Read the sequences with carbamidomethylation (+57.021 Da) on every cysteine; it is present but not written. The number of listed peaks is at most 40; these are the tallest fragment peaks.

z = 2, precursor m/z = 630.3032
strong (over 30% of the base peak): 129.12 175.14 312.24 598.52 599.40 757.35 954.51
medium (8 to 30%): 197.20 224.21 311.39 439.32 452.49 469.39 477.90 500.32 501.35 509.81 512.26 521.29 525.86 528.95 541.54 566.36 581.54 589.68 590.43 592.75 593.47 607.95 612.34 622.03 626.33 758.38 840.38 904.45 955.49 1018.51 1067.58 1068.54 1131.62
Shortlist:
* KLNM(ox)MNAEHR (prob. 0.90)
* KLNMM(ox)NAEHR (prob. 0.05)
Positional isomers that this scan does not fully resolve.
Modifications: oxidation on M4; Theoretical neutral mass: 1258.5911 Da; Explained intensity: 32%; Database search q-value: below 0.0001; From protein: Probable Fe(2+)-trafficking protein (yggX, P0A8P4)
What each peak is under the best match: 175.14 y1 +R, 312.24 y2 +H, 512.26 y4 +AE, 626.33 y5 +N, 757.35 y6 +M, 904.45 y7 +M(ox), 1018.51 y8 +N, 509.81 y8^2, 1131.62 y9 +L, 566.36 y9^2, 224.21 b2-18, 1067.58 b9-18, 758.38 y6 isotope, 1068.54 b9-18 isotope

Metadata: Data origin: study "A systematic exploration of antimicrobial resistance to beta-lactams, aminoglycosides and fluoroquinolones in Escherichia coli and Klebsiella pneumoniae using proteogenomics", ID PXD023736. Organism(s): Escherichia coli. The sample: material: cell pellet; medium: Mueller-Hinton II broth; time: overnight culture. The digest was prepared with trypsin. Data were collected with HCD fragmentation on Orbitrap Fusion Lumos. Fragment m/z values are accurate only to about 0.5.